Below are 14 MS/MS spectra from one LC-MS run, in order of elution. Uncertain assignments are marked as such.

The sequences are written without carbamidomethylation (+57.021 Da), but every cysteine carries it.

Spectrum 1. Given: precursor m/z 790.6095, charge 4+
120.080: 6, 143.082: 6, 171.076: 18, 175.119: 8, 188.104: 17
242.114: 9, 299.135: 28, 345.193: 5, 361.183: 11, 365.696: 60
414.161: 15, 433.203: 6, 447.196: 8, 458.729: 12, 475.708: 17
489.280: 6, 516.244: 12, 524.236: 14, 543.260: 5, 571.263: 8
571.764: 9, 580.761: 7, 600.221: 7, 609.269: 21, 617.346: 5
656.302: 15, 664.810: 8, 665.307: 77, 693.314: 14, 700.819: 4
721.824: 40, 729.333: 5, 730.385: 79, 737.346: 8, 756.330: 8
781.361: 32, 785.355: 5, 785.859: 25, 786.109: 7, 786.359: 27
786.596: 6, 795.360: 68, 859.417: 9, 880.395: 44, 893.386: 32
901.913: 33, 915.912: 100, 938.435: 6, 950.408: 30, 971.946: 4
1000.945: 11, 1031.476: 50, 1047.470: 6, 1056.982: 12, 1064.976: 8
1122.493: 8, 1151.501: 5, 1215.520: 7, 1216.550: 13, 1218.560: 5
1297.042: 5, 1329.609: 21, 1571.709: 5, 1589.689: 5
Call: no reliable match
Observed mass: 3158.409 Da

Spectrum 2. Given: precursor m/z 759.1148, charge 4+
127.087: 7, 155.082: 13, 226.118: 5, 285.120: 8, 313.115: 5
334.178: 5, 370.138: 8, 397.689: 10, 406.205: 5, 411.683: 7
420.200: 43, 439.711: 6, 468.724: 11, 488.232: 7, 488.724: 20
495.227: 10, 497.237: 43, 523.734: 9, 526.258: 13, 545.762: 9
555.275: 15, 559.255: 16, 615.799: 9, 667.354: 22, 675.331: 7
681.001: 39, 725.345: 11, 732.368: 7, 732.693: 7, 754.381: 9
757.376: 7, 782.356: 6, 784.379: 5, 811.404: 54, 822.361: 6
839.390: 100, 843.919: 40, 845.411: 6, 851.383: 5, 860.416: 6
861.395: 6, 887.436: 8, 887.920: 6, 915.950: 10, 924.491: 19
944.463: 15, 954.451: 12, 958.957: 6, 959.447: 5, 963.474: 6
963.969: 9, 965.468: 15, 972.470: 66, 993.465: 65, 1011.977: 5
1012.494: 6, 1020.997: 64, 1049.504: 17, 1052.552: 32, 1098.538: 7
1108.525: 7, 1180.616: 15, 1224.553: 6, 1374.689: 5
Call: GHRGFP[Oxidation]GNPGPP[Oxidation]GSP[Oxidation]GAAGHQGAIGSP[Oxidation]GPAGPR
Estimated probability: 0.65
Next best: none of these 0.35
Observed mass: 3032.430 Da
Fragment assignments: 839.390 is b8; 972.470 is y22^2; 993.465 is b10; 1020.997 is y23^2; 811.404 is y9; 420.200 is b8^2; 497.237 is b10^2; 843.919 is y19^2; 681.001 is y23^3; 1052.552 is y12; 667.354 is y7; 488.724 is b10-NH3^2; 924.491 is y10; 1049.504 is y24^2; 555.275 is b5; 965.468 is a10; 1180.616 is y13; 155.082 is internal PG; 725.345 is b7; 468.724 is b9^2; 915.950 is y21^2; 397.689 is y9-NH3^2; 963.969 is y22-H2O^2 iso1; 545.762 is b11^2; 754.381 is y8; 887.436 is y20^2; 285.120 is internal P[Oxidation]GN; 411.683 is b8-NH3^2; 127.087 is internal PG-CO; 488.232 is b10-H2O^2; 963.474 is y22-H2O^2; 1012.494 is y23-NH3^2; 822.361 is b8-NH3; 1374.689 is y15; 226.118 is internal GPA; 334.178 is y7^2; 406.205 is y9^2

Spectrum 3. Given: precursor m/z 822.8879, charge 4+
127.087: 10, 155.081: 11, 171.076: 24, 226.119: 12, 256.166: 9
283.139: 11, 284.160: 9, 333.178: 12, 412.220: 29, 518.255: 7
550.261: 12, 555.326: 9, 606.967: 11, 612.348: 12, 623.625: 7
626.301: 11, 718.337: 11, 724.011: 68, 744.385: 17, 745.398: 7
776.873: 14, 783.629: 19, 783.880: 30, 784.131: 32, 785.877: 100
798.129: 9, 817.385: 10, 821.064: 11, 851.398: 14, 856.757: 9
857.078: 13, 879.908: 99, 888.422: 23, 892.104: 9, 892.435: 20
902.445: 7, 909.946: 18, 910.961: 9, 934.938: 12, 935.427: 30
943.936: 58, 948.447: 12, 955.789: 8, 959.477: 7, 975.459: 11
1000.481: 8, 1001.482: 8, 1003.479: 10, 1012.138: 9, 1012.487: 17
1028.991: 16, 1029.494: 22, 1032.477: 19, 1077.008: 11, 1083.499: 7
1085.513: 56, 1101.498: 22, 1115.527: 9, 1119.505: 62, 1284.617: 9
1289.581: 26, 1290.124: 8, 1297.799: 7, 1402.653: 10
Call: GPAGPP[Oxidation]GPP[Oxidation]GASGSP[Oxidation]GLQGMP[Oxidation]GERGGP[Oxidation]GSP[Oxidation]GP[Oxidation]KGEK
Estimated probability: 0.75
Next best: none of these 0.25
Observed mass: 3287.522 Da
Fragment assignments: 785.877 is y16^2; 879.908 is y18^2; 724.011 is y22^3; 1119.505 is b14; 943.936 is y19^2; 1085.513 is y22^2; 935.427 is y19-NH3^2; 412.220 is internal P[Oxidation]GLQ; 1289.581 is b16; 171.076 is internal P[Oxidation]G; 888.422 is b11; 1101.498 is b14-H2O; 1029.494 is y21^2 iso1; 1032.477 is b13; 744.385 is y7; 1028.991 is y21^2; 851.398 is y17^2; 776.873 is y16-H2O^2; 226.119 is b3; 550.261 is b7; 934.938 is y19-H2O^2; 333.178 is y3; 155.081 is b2; 1077.008 is y22-NH3^2; 283.139 is b4; 975.459 is b12; 127.087 is a2; 817.385 is b10; 1402.653 is b17; 284.160 is internal P[Oxidation]GL; 1115.527 is y12; 1000.481 is y20^2; 1001.482 is y10

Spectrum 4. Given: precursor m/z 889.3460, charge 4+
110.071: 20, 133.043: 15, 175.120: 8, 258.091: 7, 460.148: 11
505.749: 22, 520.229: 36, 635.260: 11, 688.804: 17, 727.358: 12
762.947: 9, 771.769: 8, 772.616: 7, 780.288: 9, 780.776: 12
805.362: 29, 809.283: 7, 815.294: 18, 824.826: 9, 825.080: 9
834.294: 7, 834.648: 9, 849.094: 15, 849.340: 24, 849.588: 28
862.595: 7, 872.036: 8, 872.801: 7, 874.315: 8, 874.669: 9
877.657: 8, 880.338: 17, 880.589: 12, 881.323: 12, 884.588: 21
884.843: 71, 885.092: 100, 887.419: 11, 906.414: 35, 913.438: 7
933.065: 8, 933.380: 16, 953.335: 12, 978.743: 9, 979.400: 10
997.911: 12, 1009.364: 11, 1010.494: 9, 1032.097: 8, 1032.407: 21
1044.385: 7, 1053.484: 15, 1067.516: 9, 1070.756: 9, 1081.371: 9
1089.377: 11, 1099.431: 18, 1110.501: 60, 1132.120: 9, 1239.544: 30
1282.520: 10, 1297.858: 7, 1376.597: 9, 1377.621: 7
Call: CPSDCHGQGRCEDGQCICHEGFTGLDCGQR isolated at M+1
Estimated probability: 0.95
PTMs: only the fixed ones
Share of listed intensity explained: 69%
Observed mass: 3553.355 Da (M+1 peak)
Order taken from the database: S3-D4, G7-D13, G14-Q15, C16-I17, G24-L25, C27-Q29
Fragment assignments: 885.092 is precursor-NH3^4 iso1; 884.843 is precursor-NH3^4; 1110.501 is y10; 520.229 is y4; 906.414 is y8; 1239.544 is y11; 805.362 is y7; 849.588 is y29^4 iso2; 849.340 is y29^4 iso1; 884.588 is precursor-H2O^4; 110.071 is Imm-H; 1099.431 is y28^3; 815.294 is b20^3; 688.804 is y12^2; 849.094 is y29^4; 1053.484 is y9; 133.043 is a1; 997.911 is y17^2; 635.260 is y5; 1089.377 is b18^2; 1009.364 is b17^2; 460.148 is b4; 825.080 is y28^4 iso1; 1376.597 is y12; 780.288 is b13^2; 978.743 is y25^3; 824.826 is y28^4; 175.120 is y1; 1032.097 is y26^3; 771.769 is b13-NH3^2; 933.065 is y24^3; 258.091 is b2; 834.294 is b21^3; 872.801 is b15^2

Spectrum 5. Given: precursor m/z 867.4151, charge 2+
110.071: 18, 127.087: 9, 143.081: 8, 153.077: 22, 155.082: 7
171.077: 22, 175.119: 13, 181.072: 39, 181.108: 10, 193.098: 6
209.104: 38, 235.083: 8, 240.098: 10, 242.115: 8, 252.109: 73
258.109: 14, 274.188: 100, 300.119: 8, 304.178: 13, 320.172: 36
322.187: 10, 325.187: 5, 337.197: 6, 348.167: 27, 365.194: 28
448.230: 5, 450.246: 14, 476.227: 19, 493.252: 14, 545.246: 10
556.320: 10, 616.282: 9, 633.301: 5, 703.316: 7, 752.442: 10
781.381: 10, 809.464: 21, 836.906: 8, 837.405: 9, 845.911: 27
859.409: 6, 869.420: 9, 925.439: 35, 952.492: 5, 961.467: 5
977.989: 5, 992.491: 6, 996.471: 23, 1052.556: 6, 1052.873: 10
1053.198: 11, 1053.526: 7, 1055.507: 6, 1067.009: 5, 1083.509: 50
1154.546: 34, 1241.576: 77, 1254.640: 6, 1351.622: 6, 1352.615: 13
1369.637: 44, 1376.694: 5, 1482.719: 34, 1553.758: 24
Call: [Carbamyl]-HALQSASAGSGSFTDVR
Estimated probability: 0.90
PTMs: carbamylation on the N-terminus
Share of listed intensity explained: 59%
Observed mass: 1732.816 Da
Order taken from the database: G9-S10, G11-D15
Fragment assignments: 274.188 is y2; 1241.576 is y13; 252.109 is b2; 1083.509 is y11; 1369.637 is y14; 181.072 is b1; 925.439 is y9; 1482.719 is y15; 1154.546 is y12; 365.194 is b3; 1553.758 is y16; 996.471 is y10; 153.077 is a1; 476.227 is b4-NH3; 110.071 is Imm-H; 493.252 is b4; 1352.615 is y14-NH3; 175.119 is y1; 781.381 is y7; 1351.622 is y14-H2O; 337.197 is a3

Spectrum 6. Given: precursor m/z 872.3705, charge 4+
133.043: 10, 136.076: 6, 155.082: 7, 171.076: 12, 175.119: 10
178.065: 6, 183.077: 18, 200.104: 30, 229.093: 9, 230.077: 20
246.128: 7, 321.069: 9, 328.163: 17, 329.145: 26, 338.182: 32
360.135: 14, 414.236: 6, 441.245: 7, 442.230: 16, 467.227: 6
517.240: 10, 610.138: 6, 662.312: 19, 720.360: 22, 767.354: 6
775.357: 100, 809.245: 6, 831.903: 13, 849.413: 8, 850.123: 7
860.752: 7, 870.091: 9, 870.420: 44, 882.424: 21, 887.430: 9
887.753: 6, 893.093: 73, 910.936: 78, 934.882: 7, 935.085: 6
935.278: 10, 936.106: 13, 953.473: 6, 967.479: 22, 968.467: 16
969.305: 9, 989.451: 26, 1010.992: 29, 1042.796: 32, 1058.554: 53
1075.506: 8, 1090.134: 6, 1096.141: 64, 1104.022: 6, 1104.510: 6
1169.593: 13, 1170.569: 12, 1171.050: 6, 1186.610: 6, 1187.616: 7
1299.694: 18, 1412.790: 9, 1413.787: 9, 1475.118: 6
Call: AQCCCEPGRCWSIGTIPEACPVRGSEEYR isolated at M+1
Estimated probability: 0.90
PTMs: only the fixed ones
Share of listed intensity explained: 59%
Observed mass: 3485.453 Da (M+1 peak)
Order taken from the database: A1-Q2, G8-C10, P17-E18, A19-E26
Fragment assignments: 775.357 is y13^2; 910.936 is y16^2; 893.093 is y23^3; 1096.141 is y27^3; 338.182 is y2; 1042.796 is y26^3; 200.104 is b2; 1010.992 is y18^2; 989.451 is y25^3; 967.479 is y17^2; 882.424 is y15^2; 662.312 is y11^2; 183.077 is b2-NH3; 360.135 is b3; 936.106 is y24^3; 831.903 is y14^2; 517.240 is y13^3; 175.119 is y1; 133.043 is Imm-C(cam); 321.069 is internal CC; 860.752 is y22^3; 155.082 is internal PG; 809.245 is b6; 1104.022 is y19^2; 467.227 is y3; 136.076 is Imm-Y

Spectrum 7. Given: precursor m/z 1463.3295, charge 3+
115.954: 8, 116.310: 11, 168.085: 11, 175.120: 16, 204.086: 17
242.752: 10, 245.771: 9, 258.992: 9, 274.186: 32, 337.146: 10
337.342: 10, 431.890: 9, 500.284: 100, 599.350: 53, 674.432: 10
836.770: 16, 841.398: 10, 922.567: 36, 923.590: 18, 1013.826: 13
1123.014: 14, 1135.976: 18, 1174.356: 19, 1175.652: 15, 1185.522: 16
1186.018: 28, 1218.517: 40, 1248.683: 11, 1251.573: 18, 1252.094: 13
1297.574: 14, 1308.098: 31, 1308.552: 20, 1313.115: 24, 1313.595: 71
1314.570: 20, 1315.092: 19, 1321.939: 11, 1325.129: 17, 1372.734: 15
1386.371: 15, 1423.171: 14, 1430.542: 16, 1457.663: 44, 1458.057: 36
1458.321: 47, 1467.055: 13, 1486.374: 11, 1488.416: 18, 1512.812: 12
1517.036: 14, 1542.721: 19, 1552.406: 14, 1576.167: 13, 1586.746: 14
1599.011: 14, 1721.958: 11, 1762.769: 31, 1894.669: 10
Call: VRAEGQSCESNPNLGYPCNHVMLSCCEGEEPLIVPEVR isolated at M+1
Estimated probability: 0.85
Next best: VRAEGQSCESNPNLGYPCN[Deamidated]HVMLSCCEGEEPLIVPEVR 0.05
Deamidation and a 13C precursor both add about 1 Da.
PTMs: only the fixed ones
Share of listed intensity explained: 35%
Observed mass: 4386.967 Da (M+1 peak)
Order taken from the database: V1-N11, P12-L14, G15-Y16, P17-H20, M22-E30, P31-I33, P35-E36
Fragment assignments (best match): 500.284 is y4; 599.350 is y5; 1218.517 is b11; 922.567 is y8; 274.186 is y2; 1762.769 is b16; 1186.018 is b21^2 iso1; 1313.115 is y22^2; 1542.721 is b14; 1135.976 is b20^2; 1185.522 is b21^2; 175.120 is y1; 1297.574 is b12-H2O

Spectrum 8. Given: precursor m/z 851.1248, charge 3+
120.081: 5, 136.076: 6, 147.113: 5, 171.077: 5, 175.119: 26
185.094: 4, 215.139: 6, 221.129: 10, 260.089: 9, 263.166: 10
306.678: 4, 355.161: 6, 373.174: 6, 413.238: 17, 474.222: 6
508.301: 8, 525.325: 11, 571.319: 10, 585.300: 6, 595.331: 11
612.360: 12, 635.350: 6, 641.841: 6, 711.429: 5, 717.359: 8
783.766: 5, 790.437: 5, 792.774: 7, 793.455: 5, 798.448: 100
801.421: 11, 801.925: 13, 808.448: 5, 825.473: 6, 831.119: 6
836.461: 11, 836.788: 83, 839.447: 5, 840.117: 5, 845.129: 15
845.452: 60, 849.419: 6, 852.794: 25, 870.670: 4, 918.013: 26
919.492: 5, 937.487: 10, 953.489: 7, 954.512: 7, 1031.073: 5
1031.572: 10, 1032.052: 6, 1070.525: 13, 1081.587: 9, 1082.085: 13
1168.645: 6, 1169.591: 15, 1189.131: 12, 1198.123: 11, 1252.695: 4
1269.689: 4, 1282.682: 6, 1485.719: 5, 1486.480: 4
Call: [Carbamyl]-DTLTSRPAQGVITTLENVSPPRR
Estimated probability: 0.60
Next best: none of these 0.40
Observed mass: 2550.353 Da
Fragment assignments: 798.448 is y22^3; 845.452 is precursor-NH3^3; 918.013 is y17^2; 175.119 is y1; 413.238 is y7^2; 1169.591 is b11; 845.129 is precursor-H2O^3; 1082.085 is y20-NH3^2 iso1; 1070.525 is b10; 612.360 is y5; 1189.131 is b22^2; 595.331 is y5-NH3; 525.325 is y4; 937.487 is y8-NH3; 263.166 is y4^2; 1031.572 is y19-NH3^2 iso1; 260.089 is b2; 1081.587 is y20-NH3^2; 717.359 is b6; 508.301 is y4-NH3; 954.512 is y8; 825.473 is y7; 373.174 is b3; 474.222 is b4; 215.139 is internal TL; 635.350 is y11^2; 641.841 is b12^2; 585.300 is b11^2; 1168.645 is y10; 1282.682 is b12; 355.161 is b3-H2O; 1031.073 is y19-NH3^2; 790.437 is b15-H2O^2; 711.429 is y6; 808.448 is y7-NH3; 306.678 is y5^2; 185.094 is internal SP; 1269.689 is y11

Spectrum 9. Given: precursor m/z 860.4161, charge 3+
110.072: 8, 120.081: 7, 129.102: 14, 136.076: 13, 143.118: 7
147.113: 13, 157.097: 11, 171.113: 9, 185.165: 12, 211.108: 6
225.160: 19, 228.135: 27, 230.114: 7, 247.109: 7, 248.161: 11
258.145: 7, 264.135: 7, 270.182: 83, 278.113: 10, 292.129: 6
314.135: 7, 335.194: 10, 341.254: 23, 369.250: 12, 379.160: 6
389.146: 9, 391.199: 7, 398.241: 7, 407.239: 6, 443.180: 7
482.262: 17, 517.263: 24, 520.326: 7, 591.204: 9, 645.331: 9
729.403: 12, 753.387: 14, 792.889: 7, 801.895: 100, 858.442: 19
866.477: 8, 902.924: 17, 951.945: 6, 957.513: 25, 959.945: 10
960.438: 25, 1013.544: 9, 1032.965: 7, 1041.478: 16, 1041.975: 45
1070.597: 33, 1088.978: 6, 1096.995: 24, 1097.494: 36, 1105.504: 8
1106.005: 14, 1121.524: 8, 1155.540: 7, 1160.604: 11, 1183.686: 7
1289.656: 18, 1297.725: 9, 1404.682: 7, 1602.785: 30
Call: VGLVQYN[Deamidated]SDPTDEFFLRDFSTK
Estimated probability: 0.70
Next best: VGLVQ[Deamidated]YNSDPTDEFFLRDFSTK 0.20
The doubt is over which residue is modified.
Observed mass: 2578.226 Da
Fragment assignments (best match): 801.895 is y13^2; 270.182 is b3; 1041.975 is y17^2; 1097.494 is y18-NH3^2; 1602.785 is y13; 228.135 is internal VQ; 960.438 is y16^2; 1096.995 is y18-H2O^2; 341.254 is a4; 1289.656 is y10; 902.924 is y15^2; 482.262 is y4; 1106.005 is y18^2; 129.102 is a2; 753.387 is y6; 147.113 is y1; 136.076 is Imm-Y; 369.250 is b4; 248.161 is y2; 157.097 is b2; 1160.604 is y9; 335.194 is y3; 171.113 is internal GL; 1013.544 is y8; 645.331 is y10^2; 866.477 is y7; 398.241 is internal GLVQ; 792.889 is y13-H2O^2; 1155.540 is y19^2; 264.135 is internal QY-CO; 1032.965 is y17-H2O^2; 314.135 is internal DPT; 1404.682 is y11; 443.180 is internal PTDE; 120.081 is Imm-F; 391.199 is internal VQY; 143.118 is internal GL-CO; 292.129 is internal QY

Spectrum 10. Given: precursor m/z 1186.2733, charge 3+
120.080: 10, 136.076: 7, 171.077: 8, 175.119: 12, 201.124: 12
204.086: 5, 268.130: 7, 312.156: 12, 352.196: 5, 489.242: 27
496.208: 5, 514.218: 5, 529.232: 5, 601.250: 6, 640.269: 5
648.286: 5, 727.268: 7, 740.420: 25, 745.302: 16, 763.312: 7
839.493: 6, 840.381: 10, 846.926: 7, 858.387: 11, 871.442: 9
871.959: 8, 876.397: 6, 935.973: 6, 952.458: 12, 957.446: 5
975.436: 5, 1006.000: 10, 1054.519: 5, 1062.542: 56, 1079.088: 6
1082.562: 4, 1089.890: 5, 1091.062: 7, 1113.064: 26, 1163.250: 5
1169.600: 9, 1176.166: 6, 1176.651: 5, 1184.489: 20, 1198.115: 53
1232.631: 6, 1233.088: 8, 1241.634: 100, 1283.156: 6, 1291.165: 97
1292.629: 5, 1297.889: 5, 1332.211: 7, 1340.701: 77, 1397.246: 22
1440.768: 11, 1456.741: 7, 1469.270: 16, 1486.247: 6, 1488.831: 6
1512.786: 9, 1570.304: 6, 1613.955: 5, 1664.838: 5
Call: EVTSDSGSIVVSGLTPGVEYTYTIQVLRDGQER isolated at M+1
Estimated probability: 0.99
PTMs: none
Share of listed intensity explained: 71%
Observed mass: 3555.798 Da (M+1 peak)
Order taken from the database: E1-S4, P16-V18, Y20-D29, G30-E32
Fragment assignments: 1241.634 is y22^2; 1291.165 is y23^2; 1340.701 is y24^2; 1062.542 is y18^2; 1198.115 is y21^2; 489.242 is y4; 1113.064 is y19^2; 1397.246 is y25^2; 1469.270 is y27^2; 745.302 is b8-H2O; 175.119 is y1; 312.156 is b3-H2O; 201.124 is a2; 1440.768 is y26^2; 858.387 is b9-H2O; 1169.600 is y20^2; 871.442 is y14^2; 1512.786 is y28^2; 136.076 is Imm-Y; 763.312 is b8; 1570.304 is y29^2; 601.250 is b6-H2O; 1232.631 is y22-H2O^2; 876.397 is b9; 935.973 is y15^2; 957.446 is b10-H2O; 529.232 is internal YTYT; 514.218 is b5-H2O; 1082.562 is y9-H2O

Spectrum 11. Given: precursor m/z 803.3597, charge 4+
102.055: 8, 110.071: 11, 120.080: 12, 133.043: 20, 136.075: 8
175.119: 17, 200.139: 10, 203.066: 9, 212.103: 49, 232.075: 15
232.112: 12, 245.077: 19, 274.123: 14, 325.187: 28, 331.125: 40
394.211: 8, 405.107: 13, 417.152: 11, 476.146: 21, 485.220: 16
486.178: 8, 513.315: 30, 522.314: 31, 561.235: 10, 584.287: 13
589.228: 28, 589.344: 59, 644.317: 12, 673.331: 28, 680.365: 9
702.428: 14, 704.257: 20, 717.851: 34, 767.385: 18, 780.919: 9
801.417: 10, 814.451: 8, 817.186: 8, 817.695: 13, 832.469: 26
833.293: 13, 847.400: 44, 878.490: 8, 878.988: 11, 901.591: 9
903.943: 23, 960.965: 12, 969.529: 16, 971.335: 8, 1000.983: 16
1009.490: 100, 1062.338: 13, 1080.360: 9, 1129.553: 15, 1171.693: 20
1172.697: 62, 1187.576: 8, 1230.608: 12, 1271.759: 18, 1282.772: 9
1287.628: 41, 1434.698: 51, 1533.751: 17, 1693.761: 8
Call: ACEDIDECSLPNICVFGTCH[Oxidation]NLPGLFR
Estimated probability: 0.30
Next best: ACEDIDECSLPNICVFGTCHNLP[Oxidation]GLFR 0.15; none of these 0.55
The doubt is over which residue is modified.
Observed mass: 3209.410 Da
Fragment assignments (best match): 1009.490 is y17^2; 589.344 is y5; 1434.698 is y12; 212.103 is internal PN; 847.400 is y14^2; 1287.628 is y11; 717.851 is y12^2; 325.187 is internal LPN; 673.331 is y17^3; 589.228 is b5; 903.943 is y15^2; 476.146 is b4; 704.257 is b6; 133.043 is Imm-C(cam); 245.077 is internal ED; 767.385 is y13^2; 175.119 is y1; 1533.751 is y13; 969.529 is y8; 485.220 is internal PNIC; 1000.983 is y17-NH3^2; 232.075 is b2; 1129.553 is y9; 702.428 is y6; 274.123 is internal IC; 833.293 is b7; 405.107 is internal CED; 584.287 is internal PNICV; 1062.338 is b9-H2O; 120.080 is Imm-F; 1230.608 is y10; 960.965 is y16^2; 644.317 is y11^2; 110.071 is Imm-H; 561.235 is a5; 1080.360 is b9; 102.055 is Imm-E

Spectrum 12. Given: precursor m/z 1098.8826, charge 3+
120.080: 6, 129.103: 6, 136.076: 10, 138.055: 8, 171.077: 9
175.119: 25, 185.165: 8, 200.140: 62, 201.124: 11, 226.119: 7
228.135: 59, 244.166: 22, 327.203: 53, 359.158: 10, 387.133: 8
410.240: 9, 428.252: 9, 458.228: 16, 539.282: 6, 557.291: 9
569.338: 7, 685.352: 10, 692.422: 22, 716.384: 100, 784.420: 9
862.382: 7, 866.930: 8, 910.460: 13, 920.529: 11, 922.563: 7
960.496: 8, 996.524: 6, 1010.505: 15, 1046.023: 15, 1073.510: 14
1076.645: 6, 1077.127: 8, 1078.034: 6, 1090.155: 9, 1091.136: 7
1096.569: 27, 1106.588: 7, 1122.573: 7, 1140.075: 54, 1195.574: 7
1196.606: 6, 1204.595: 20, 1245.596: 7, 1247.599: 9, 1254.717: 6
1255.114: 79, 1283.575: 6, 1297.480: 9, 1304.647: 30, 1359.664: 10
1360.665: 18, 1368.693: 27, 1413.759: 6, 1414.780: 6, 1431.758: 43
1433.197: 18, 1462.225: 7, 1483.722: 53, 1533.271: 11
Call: NLVTEQVTESTATVSWDPVEADIDRYVVR isolated at M+2
Estimated probability: 0.99
PTMs: none
Share of listed intensity explained: 78%
Observed mass: 3293.626 Da (M+2 peak)
Order taken from the database: N1-L2, T13-V14, W16-D17, P18-E20, A21-D22, I23-D24, R25-V28
Fragment assignments: 716.384 is y12^2; 1255.114 is y22^2; 200.140 is a2; 228.135 is b2; 1140.075 is y20^2; 1483.722 is y26^2; 327.203 is b3; 1431.758 is y12; 1304.647 is y23^2; 1368.693 is y24^2; 1096.569 is y19^2; 175.119 is y1; 692.422 is y5; 1204.595 is y21^2; 1433.197 is y25^2; 458.228 is internal VTEQ; 1010.505 is y17^2; 1046.023 is y18^2; 910.460 is y15^2; 920.529 is y7; 201.124 is internal VT; 1533.271 is y27^2; 136.076 is Imm-Y; 1359.664 is y24-H2O^2; 685.352 is b6; 359.158 is internal TEQ; 428.252 is b4; 557.291 is b5; 784.420 is b7; 410.240 is b4-H2O; 866.930 is y14^2; 1195.574 is y21-H2O^2; 1106.588 is y9; 539.282 is b5-H2O; 1413.759 is y12-H2O

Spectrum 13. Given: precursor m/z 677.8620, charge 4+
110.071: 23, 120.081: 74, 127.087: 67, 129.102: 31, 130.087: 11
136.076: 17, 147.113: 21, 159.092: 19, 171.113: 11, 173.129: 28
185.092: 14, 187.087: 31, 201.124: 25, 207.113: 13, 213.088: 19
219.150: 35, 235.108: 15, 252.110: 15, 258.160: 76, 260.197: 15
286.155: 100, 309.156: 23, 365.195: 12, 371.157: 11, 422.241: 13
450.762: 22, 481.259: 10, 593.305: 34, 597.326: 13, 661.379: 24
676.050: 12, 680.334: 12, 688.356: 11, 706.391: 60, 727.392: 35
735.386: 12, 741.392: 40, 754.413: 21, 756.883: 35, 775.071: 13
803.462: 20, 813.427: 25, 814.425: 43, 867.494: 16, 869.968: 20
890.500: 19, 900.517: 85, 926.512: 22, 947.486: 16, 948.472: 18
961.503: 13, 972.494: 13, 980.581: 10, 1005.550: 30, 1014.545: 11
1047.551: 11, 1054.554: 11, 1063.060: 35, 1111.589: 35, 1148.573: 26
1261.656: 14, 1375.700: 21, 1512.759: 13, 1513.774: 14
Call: VWVTPDGTLIIHNLSLYDRGFYK isolated at M+1
Estimated probability: 0.99
PTMs: none
Share of listed intensity explained: 55%
Observed mass: 2707.419 Da (M+1 peak)
Order taken from the database: V1-W2, G7-T8, S15-Y22
Fragment assignments: 286.155 is b2; 258.160 is a2; 120.081 is Imm-F; 741.392 is y19^3; 1111.589 is y19^2; 1063.060 is y18^2; 756.883 is y12^2; 129.102 is y1-H2O; 1005.550 is y17^2; 173.129 is internal VT-CO; 1148.573 is y9; 813.427 is y13^2; 201.124 is internal VT; 110.071 is Imm-H; 926.512 is y15^2; 147.113 is y1; 1375.700 is y11; 869.968 is y14^2; 159.092 is Imm-W; 213.088 is internal PD; 136.076 is Imm-Y; 252.110 is internal HN; 1513.774 is y12 iso1; 185.092 is internal PD-CO; 1261.656 is y10; 597.326 is internal PDGTLI; 1512.759 is y12; 775.071 is y20^3; 365.195 is internal IHN; 680.334 is b6-H2O; 130.087 is y1-NH3; 371.157 is internal TPDG; 1054.554 is y18-NH3^2; 688.356 is y11^2

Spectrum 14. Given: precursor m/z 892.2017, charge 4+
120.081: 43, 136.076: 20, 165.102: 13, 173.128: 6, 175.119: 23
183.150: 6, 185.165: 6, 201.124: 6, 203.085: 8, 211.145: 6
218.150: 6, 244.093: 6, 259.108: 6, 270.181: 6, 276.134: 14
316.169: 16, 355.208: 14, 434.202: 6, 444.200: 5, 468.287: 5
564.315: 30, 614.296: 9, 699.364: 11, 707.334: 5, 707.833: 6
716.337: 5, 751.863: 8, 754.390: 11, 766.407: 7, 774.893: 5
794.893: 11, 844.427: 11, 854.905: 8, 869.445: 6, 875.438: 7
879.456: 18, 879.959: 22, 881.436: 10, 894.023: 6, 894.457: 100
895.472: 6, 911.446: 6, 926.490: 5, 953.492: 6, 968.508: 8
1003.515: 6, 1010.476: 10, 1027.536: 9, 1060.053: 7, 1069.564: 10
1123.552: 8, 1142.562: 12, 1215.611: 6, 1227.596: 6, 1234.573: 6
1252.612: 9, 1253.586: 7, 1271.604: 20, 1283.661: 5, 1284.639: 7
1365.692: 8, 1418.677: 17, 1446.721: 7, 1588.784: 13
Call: MALLQYGSQNQQQVAFPLTYN[Deamidated]VTTIHEALER isolated at M+1
Estimated probability: 0.80
Next best: none of these 0.20
Observed mass: 3564.778 Da (M+1 peak)
Fragment assignments: 120.081 is Imm-F; 175.119 is y1; 879.959 is y15^2 iso1; 136.076 is Imm-Y; 879.456 is y15^2; 316.169 is b3; 754.390 is y6; 1069.564 is y9; 203.085 is b2; 968.508 is y8; 1446.721 is y12; 1283.661 is y11

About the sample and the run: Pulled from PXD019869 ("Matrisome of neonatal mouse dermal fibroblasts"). The sample comes from Mus musculus. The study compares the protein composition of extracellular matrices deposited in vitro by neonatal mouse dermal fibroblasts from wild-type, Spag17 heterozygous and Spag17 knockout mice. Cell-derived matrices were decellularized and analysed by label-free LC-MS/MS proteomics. Fibroblast-derived ECM decellularized (Triton X-100, ammonium hydroxide), solubilized in 8 M urea/DTT, deglycosylated, Lys-C/trypsin digested; nanoLC C18 120-min gradient, Orbitrap Velos Pro, data-dependent top-10 HCD. Conditions of this sample: material: extracellular matrix deposited by neonatal dermal fibroblasts; genotype: wild type; extract: decellularized matrix, urea solubilized, deglycosylated, Lys-C/trypsin digest. Protease used: trypsin. Mass spectrometer used: LTQ Orbitrap Velos.